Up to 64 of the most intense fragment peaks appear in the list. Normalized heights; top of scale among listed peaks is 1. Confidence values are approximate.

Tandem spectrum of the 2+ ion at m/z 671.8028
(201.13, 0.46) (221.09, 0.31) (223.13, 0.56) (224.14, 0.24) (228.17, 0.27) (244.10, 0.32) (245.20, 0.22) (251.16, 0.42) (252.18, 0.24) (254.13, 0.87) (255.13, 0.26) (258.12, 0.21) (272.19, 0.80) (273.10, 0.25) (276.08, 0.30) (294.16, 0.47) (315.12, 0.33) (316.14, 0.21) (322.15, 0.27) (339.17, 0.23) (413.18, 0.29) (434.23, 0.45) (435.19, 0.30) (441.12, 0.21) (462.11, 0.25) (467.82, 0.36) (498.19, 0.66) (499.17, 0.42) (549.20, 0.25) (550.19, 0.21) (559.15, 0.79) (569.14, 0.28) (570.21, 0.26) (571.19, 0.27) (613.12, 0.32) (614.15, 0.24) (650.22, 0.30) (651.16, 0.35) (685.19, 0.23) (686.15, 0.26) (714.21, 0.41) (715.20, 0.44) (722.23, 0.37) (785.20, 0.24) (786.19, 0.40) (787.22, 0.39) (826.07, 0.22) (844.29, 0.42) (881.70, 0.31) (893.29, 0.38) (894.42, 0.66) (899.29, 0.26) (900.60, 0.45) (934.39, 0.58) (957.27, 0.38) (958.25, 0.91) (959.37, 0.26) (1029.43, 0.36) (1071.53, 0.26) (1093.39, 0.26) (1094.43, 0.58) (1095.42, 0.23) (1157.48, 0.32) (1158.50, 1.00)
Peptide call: YGTSPDYPWEK
Chance of being right: 0.90
PTMs: none; Monoisotopic mass: 1341.5877 Da; Mass error: +2.5 ppm; Intensity explained: 16%; Bond coverage: 7 of 10; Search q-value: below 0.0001; Protein match: Uncharacterized protein YyaQ (yyaQ, P37507); Protein positions: 15-25; Protein's organism: Bacillus subtilis; Order not shown by the fragments: Y1-G2, P5-D6, E10-K11
Interpreted peaks:
- y2, 276.08
- y3, 462.11
- y4, 559.15
- y5, 722.23
- y7, 934.39
- y7 2+, 467.82
- b2, 221.09
- b3, 322.15
- y2-H2O, 258.12
- a3, 294.16

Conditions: The biological material was derived from Bacillus subtilis subsp. subtilis NCIB 3610 = ATCC 6051 = DSM 10. Cleaved with trypsin. Fragmentation | HCD. Fragment m/z values are accurate only to about 0.5.